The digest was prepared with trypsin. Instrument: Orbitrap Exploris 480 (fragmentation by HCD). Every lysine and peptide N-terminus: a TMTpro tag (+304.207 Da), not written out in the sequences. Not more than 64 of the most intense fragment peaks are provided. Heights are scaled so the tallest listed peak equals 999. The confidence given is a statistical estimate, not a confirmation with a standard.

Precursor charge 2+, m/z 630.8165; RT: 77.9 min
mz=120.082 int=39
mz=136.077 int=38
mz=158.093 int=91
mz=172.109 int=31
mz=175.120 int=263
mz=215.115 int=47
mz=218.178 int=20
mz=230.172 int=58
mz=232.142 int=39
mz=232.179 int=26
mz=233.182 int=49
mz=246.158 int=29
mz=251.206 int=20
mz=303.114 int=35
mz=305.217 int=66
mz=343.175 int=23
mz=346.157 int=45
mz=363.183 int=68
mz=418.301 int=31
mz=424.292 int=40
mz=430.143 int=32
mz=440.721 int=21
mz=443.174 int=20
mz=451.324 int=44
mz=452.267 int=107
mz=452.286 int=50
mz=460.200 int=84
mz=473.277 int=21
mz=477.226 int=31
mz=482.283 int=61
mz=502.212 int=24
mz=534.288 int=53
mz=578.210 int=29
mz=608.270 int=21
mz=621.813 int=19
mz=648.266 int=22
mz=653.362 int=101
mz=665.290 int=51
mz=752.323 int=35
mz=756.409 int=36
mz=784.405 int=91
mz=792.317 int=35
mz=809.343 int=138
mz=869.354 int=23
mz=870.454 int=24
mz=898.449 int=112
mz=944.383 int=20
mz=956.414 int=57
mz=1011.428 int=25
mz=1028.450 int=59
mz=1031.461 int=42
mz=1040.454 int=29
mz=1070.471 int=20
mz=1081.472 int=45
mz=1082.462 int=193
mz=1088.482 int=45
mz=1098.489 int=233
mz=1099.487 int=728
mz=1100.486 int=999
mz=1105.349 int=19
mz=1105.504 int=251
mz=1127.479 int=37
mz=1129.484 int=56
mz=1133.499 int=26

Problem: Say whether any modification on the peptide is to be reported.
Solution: Nope.

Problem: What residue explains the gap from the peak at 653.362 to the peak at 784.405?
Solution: Subtraction gives 131.043, which matches the residue mass of methionine (M) (131.040).

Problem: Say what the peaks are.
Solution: 175.120 = y1 +R, 232.142 = y2 +G, 363.183 = y3 +M, 477.226 = y4 +N, 608.270 = y5 +M, 665.290 = y6 +G, 752.323 = y7 +S, 809.343 = y8 +G, 452.286 = b1 +F, 653.362 = b4 +GSG, 784.405 = b5 +M, 898.449 = b6 +N, 158.093 = y1-17, 215.115 = y2-17, 346.157 = y3-17, 460.200 = y4-17, 648.266 = y6-17, 792.317 = y8-17, 424.292 = a1, 756.409 = a5, 870.454 = a6, 621.813 = parent-18^2, 303.114 = int(GMN), 120.082 = Imm-F, 305.217 = whole tag

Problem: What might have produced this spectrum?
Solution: FGSGMNMGR, probability 99%

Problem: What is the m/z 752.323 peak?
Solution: m/z 752.323 is assigned as y7, that is, the last 7 residues (SGMNMGR), charge 1+.

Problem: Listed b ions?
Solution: b1, b4, b5 and b6.

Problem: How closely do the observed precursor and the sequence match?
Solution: That is an error of +8.6 ppm, since the calculated m/z is 630.8111.